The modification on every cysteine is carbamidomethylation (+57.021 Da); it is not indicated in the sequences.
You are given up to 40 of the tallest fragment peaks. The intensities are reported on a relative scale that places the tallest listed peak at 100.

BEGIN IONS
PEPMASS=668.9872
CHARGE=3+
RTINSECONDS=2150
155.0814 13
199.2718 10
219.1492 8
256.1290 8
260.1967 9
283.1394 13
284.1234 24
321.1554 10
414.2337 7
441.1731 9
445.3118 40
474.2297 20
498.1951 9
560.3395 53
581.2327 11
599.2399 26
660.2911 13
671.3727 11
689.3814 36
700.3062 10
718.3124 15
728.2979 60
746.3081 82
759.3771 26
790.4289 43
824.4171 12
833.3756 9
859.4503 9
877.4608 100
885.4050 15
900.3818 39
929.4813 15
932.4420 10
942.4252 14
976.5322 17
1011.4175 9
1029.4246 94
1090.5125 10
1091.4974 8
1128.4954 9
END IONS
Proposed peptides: unidentified

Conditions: The analysed material came from Schistosoma mansoni. Recorded for this sample: material: esophageal fragment of adult worm; time: adult, 45 days after mouse infection. Proteolytic enzyme: trypsin. Spectrometer: Q Exactive HF.